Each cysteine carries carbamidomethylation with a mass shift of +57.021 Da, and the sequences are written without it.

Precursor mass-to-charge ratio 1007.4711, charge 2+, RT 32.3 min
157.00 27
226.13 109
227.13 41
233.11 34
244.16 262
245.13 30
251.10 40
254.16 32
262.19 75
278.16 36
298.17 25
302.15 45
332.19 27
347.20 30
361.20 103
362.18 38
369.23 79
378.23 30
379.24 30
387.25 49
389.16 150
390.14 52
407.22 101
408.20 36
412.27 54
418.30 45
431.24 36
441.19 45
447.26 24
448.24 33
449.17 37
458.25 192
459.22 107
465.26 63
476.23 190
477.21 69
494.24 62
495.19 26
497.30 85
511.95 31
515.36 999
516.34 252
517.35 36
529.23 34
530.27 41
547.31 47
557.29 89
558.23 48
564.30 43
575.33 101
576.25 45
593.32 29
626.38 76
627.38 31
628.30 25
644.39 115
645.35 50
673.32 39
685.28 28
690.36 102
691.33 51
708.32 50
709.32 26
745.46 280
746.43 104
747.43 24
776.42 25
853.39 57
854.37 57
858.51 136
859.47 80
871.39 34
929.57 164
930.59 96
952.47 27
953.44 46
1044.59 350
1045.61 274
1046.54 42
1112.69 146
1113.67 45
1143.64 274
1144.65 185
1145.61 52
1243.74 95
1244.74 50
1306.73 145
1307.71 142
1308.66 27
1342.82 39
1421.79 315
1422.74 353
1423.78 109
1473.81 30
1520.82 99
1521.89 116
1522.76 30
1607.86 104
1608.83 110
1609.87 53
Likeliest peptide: ENYSVDYVDAITEPGVDK
How sure: almost certain, 99%
Share of listed intensity explained: 68%; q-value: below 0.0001; Protein match: Uncharacterized protein (Nmar_0571, A9A254); Position in protein: 27-44; Order not shown by the fragments: E1-N2, D17-K18
Fragment annotation:
mz,ion
226.13,b2-18
244.16,b2
262.19,y2
361.20,y3
379.24,a3
389.16,b3-18
407.22,b3
408.20,b3 M+1
418.30,y4
476.23,b4-18
494.24,b4
495.19,b4 M+1
497.30,y5-18
515.36,y5
516.34,y5 M+1
575.33,b5-18
593.32,b5
626.38,y6-18
644.39,y6
645.35,y6 M+1
690.36,b6-18
708.32,b6
709.32,b6 M+1
745.46,y7
746.43,y7 M+1
853.39,b7-18
854.37,b7-17
858.51,y8
859.47,y8 M+1
871.39,b7
929.57,y9
930.59,y9 M+1
952.47,b8-18
953.44,b8-17
1044.59,y10
1045.61,y10 M+1
1143.64,y11
1144.65,y11 M+1
1306.73,y12
1307.71,y12 M+1
1421.79,y13
1520.82,y14
1521.89,y14 M+1
1607.86,y15
1608.83,y15 M+1

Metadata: Taxon: Nitrosopumilus maritimus SCM1. Mid-exponential cells; proteins extracted by modified bead-beating method, trypsin digested; LC-MS/MS on Dionex nanoLC coupled to Thermo Orbitrap Fusion. Sample details: strain: SCM1; material: whole cells; medium: trace metal clean medium with 1 mM ammonia. Digestion of the proteins employed trypsin. Instrument: Orbitrap Fusion. The fragment scans are low resolution (about ±0.5 m/z).